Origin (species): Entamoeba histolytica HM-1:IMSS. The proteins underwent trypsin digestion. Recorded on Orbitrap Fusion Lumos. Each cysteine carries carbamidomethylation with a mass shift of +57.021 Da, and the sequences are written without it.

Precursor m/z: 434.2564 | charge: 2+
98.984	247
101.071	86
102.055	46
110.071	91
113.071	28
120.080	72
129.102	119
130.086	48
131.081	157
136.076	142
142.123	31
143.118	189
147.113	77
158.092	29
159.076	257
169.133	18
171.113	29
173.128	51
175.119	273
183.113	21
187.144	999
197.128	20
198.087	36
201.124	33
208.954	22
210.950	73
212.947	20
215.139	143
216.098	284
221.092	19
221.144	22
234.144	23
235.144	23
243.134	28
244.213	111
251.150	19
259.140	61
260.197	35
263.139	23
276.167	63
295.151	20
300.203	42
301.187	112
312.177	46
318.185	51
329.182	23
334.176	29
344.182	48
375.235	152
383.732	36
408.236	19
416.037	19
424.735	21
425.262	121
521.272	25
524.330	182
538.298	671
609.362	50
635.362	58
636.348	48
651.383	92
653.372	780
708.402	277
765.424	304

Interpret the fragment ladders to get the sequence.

The precursor at m/z 434.2564, charge 2+, has a neutral mass of 866.498 Da.

The y ladder begins at 19.018 (water plus a proton) and is read from the C-terminus:
y1 175.119: +156.101 = R
y2 312.177: +137.058 = H
y3 425.262: +113.085 = L/I
y4 524.330: +99.068 = V
y5 653.372: +129.042 = E
Subtracting the last y ion from MH+: 214.13 = a gap consistent with L/I + T

b ions, from the N-terminus, starting at a proton (1.007):
b2 215.139: +214.132 = a gap consistent with L/I + T
b3 344.182: +129.043 = E

Combined: <214.132>EVLHR. These steps give only the mass of each gap. Leu and Ile weigh the same, so both are written L.

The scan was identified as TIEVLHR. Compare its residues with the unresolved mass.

TI weighs 214.132, for the gap of 214.132.
Whole peptide: calculated 866.497 Da, measured 866.498.

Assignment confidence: 99%
Annotated peaks: 102.055 -> immonium E, 110.071 -> immonium H, 158.092 -> y1-NH3, 175.119 -> y1, 187.144 -> a2, 197.128 -> b2-H2O, 215.139 -> b2, 243.134 -> internal IE, 251.150 -> internal LH, 295.151 -> y2-NH3, 312.177 -> y2, 318.185 -> y5-H2O²⁺, 344.182 -> b3, 383.732 -> y6²⁺, 408.236 -> y3-NH3, 425.262 -> y3, 524.330 -> y4, 635.362 -> y5-H2O, 636.348 -> y5-NH3, 653.372 -> y5
Likely also present: TGGIYVTR [z=2] - 159.076 -> b2, 216.098 -> b3, 276.167 -> y2, 329.182 -> b4, 375.235 -> y3, 538.298 -> y4, 651.383 -> y5, 708.402 -> y6, 765.424 -> y7